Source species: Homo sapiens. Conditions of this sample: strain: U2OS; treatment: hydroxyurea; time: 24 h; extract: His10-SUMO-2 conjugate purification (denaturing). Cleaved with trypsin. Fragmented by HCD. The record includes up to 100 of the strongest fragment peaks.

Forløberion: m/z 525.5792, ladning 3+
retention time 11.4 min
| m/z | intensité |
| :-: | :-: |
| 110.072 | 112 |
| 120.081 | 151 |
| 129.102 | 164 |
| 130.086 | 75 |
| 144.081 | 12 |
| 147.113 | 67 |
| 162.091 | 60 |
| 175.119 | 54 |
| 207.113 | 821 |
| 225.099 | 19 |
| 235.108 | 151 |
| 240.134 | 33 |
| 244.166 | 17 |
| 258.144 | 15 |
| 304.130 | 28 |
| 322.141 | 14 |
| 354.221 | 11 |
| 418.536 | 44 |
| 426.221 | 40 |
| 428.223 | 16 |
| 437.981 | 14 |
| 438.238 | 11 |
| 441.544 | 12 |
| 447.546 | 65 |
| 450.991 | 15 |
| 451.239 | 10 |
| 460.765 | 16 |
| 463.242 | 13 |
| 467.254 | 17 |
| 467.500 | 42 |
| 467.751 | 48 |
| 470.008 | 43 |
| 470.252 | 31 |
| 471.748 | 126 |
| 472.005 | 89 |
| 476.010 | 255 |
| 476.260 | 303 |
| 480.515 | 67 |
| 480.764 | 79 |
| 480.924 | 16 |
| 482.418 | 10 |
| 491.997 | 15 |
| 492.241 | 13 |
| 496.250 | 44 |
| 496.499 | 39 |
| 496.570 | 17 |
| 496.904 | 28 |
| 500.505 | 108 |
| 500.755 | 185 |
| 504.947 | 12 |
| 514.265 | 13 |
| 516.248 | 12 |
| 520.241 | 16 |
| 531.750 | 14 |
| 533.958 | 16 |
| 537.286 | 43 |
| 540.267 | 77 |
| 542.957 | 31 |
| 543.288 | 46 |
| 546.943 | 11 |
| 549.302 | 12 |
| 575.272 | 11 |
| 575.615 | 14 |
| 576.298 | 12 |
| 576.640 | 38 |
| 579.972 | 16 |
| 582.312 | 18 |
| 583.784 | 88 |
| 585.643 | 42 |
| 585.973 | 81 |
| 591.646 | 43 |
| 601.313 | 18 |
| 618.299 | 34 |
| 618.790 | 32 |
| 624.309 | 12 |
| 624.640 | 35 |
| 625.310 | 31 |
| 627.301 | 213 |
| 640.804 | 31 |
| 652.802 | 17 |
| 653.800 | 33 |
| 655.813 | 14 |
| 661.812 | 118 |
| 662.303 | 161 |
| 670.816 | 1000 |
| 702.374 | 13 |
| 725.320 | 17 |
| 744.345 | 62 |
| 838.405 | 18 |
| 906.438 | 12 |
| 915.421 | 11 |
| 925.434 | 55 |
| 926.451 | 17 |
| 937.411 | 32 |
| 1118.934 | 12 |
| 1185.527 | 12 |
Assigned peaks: 175.119 is y1 +R | 426.221 is y3 +HN | 428.223 is y6++ +LC(cam)R | 540.267 is y8++ +HS | 583.784 is y9++ +S | 627.301 is y10++ +S | 418.536 is y10+++ | 670.816 is y11++ +S | 447.546 is y11+++ | 744.345 is y12++ +F | 496.570 is y12+++ | 235.108 is b2 +SF | 322.141 is b3 +S | 725.320 is y5-NH3 | 838.405 is y6-NH3 | 531.750 is y8-NH3++ | 575.272 is y9-NH3++ | 618.299 is y10-H2O++ | 618.790 is y10-NH3++ | 661.812 is y11-H2O++ | 662.303 is y11-NH3++ | 304.130 is b3-H2O | 207.113 is a2 | 225.099 is internal-SH | 110.072 is immonium H | 120.081 is immonium F | 496.904 is y12+++ isotope
Interpretation: SFSSSHSLC(cam)RHNR
Match probability: 99%
Modifications: carbamidomethylation on C9; Bond coverage: 8 of 12; Protein match: Zinc finger protein 532 (ZNF532, Q9HCE3); Organism: Homo sapiens; Residues the ladder does not order: H6-S7, L8-R10, H11-N12